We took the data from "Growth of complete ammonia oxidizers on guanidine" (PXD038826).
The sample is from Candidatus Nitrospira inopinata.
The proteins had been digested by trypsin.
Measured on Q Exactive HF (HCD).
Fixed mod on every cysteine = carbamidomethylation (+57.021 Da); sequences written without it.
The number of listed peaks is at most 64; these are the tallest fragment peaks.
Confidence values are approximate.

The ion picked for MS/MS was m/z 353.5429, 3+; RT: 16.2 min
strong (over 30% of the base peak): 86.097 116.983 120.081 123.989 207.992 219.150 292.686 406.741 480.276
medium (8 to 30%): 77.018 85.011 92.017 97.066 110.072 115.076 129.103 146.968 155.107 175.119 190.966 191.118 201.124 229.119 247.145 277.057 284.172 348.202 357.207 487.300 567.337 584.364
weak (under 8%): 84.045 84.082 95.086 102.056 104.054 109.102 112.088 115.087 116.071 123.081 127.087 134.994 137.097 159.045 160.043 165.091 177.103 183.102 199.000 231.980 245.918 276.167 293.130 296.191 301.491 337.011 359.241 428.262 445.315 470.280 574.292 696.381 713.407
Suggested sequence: VFVEPGRVR
P(correct): 99%
Alternative assignments: none
Mods: none; Theoretical neutral mass: 1057.6033 Da; Error: +3.4 ppm; Matched intensity: 53%; Cleavages seen: 5 of 8; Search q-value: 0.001; Source protein: YhdP central domain-containing protein (NITINOP_2161, A0A0S4KV02); Location: 401-409; Organism: Candidatus Nitrospira; Order taken from the database: P5-V8
Matched peaks: 84.045 = imm E-H2O | 102.056 = imm E | 112.088 = imm R-NH3 | 120.081 = imm F | 175.119 = y1 | 201.124 = internal VE-CO | 219.150 = a2 | 229.119 = internal VE | 247.145 = b2 | 284.172 = y5-NH3++ | 292.686 = y5++ | 348.202 = y6-H2O++ | 357.207 = y6++ | 406.741 = y7++ | 470.280 = y4-NH3 | 480.276 = y8++ | 567.337 = y5-NH3 | 584.364 = y5 | 696.381 = y6-NH3 | 713.407 = y6